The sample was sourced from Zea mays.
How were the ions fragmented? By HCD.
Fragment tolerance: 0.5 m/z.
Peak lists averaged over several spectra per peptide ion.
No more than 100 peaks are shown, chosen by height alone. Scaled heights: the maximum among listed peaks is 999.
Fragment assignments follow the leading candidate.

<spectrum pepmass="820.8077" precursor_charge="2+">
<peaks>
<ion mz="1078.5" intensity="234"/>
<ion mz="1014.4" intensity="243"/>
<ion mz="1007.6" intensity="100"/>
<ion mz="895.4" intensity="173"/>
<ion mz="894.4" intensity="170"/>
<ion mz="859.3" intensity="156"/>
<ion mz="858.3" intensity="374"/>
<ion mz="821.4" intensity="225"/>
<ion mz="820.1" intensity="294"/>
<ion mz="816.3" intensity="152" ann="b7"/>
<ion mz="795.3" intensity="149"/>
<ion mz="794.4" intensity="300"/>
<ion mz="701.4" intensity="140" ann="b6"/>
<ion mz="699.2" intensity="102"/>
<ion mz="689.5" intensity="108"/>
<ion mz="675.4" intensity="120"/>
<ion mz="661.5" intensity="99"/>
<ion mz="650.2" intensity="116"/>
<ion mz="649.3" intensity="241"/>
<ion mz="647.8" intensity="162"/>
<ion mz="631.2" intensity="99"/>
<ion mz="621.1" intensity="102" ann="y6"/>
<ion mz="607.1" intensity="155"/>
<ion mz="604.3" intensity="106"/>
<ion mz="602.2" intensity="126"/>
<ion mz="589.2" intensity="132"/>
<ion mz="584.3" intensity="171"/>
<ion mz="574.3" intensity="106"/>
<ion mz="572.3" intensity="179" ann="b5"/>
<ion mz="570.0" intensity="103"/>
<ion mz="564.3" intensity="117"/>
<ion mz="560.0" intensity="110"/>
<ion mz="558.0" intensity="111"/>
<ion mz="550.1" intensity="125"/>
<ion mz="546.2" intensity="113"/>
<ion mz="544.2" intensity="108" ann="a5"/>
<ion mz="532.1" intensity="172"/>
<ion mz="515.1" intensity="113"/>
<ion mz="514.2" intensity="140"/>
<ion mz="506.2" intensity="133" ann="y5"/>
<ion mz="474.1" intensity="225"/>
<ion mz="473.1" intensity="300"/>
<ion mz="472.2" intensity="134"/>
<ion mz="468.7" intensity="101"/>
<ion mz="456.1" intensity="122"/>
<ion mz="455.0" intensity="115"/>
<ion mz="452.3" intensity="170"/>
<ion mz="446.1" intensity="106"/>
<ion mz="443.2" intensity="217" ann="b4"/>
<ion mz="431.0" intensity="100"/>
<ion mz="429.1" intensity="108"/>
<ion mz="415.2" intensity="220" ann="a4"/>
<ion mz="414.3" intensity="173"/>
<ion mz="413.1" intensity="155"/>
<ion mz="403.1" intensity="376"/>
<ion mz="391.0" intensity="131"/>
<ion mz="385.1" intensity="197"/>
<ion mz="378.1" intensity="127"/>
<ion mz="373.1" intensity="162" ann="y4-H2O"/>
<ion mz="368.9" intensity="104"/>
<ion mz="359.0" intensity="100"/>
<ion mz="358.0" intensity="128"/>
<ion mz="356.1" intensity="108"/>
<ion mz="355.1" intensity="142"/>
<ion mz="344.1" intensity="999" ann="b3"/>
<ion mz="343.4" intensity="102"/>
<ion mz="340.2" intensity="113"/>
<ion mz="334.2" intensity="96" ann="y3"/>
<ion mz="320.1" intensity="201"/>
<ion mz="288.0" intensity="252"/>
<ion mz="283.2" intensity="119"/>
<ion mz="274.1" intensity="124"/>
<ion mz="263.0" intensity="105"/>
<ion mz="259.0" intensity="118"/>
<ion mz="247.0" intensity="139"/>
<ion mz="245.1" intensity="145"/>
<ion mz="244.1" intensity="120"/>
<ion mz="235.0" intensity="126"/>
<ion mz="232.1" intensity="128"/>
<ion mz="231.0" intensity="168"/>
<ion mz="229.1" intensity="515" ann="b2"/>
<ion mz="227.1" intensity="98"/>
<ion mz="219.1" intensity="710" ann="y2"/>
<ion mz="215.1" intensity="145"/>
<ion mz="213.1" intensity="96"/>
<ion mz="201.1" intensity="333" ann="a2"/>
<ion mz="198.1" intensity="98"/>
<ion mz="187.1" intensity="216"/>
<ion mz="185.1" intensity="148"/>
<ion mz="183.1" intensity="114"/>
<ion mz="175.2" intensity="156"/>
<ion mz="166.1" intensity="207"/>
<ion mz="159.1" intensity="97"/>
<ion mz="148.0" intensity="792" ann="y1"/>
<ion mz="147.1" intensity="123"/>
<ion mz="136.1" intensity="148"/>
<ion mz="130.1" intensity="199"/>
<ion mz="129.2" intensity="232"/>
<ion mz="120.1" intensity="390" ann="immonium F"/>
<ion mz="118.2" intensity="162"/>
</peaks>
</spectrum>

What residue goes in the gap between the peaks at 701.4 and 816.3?
A residue mass of 115.0, that of aspartate (D), matches the observed gap of 114.9.

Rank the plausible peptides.
VEDVEEDGFDDGDAE [99%]

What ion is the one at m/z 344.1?
What appears at m/z 344.1 is b3, namely the first 3 residues (VED), charge 1+.

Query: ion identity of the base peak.
Ion: b3. m/z: 344.1. Corresponds to the first 3 residues (VED), charge 1+.

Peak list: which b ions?
b2, b3, b4, b5, b6 and b7.